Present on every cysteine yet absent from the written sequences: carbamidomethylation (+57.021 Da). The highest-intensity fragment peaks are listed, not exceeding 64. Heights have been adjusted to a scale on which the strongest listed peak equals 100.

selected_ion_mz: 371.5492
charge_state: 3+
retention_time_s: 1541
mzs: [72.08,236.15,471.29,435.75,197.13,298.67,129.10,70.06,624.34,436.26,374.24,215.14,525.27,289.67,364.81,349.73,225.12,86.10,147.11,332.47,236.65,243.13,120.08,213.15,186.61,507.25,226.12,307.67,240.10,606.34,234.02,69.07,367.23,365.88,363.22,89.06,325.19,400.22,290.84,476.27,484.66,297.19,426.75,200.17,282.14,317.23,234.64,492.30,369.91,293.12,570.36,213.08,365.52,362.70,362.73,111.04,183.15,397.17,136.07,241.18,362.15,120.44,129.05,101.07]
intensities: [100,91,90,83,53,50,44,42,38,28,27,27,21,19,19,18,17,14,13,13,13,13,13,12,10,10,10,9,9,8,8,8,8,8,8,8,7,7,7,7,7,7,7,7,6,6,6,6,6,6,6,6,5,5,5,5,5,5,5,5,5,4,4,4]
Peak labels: imm. P 70.06, imm. V 72.08, imm. L/I 86.10, y1-18 129.10, y1 147.11, internal VP 197.13, a2 215.14, b2-18 225.12, internal PGA 226.12, y5^2+ 236.15, b2 243.13, b3-18 282.14, y9^3+ 290.84, y7^2+ 349.73, precursor-17^3+ 365.88, y4 374.24, b4-18 397.17, y9-18^2+ 426.75, y9^2+ 435.75, y5 471.29, y10^2+ 492.30, b5-18 525.27, y6 570.36, b6-18 624.34
Sequence: ELGDKVPGAVK (confident)
PTMs: none | Calculated mass: 1111.6237 Da | Share of listed intensity explained: 66% | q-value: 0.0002 | Neutral mass: 1111.626 Da | Order not shown by the fragments: G3-D4, G8-V10

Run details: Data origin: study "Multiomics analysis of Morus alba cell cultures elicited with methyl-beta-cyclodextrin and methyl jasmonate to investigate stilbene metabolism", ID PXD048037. Sample from Morus alba. Sample conditions: material: suspension culture cells; extract: total protein, phenol extraction, tryptic digest. Digestion was done with trypsin. Instrument: 6550 iFunnel Q-TOF LC/MS; fragmentation: CID.